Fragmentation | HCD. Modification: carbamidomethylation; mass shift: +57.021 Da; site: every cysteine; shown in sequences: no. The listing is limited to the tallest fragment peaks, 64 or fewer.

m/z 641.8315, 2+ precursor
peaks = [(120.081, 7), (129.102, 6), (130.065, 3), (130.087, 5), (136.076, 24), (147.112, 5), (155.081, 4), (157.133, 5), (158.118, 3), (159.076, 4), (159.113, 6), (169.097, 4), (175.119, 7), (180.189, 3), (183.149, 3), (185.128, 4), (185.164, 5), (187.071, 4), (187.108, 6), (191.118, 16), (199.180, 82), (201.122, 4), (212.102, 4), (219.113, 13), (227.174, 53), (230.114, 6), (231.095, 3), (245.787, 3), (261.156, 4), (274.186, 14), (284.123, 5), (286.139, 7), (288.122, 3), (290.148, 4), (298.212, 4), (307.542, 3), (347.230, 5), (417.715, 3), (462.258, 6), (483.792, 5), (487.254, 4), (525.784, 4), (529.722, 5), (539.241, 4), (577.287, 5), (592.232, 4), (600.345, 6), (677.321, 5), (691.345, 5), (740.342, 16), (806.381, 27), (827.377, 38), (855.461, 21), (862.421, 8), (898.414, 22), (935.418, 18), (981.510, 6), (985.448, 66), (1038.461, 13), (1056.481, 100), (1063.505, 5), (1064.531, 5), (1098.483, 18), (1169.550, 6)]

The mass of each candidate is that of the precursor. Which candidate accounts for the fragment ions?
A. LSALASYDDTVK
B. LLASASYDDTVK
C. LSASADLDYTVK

Option: B; peptide: LLASASYDDTVK. How many b and y ions does each candidate match? 9 for A, 12 for B and 4 for C.

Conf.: 0.99
Ion assignments:
147.112: y(1)
347.230: y(3)
462.258: y(4)
577.287: y(5)
740.342: y(6)
827.377: y(7)
898.414: y(8)
985.448: y(9)
1056.481: y(10)
1169.550: y(11)
227.174: b(2)
298.212: b(3)
129.102: y(1)-H2O
130.087: y(1)-NH3
1038.461: y(10)-H2O
199.180: a(2)
157.133: internal LA-CO
159.076: internal AS
185.128: internal LA
201.122: internal TV
212.102: internal ASA-H2O
230.114: internal ASA
136.076: Y immonium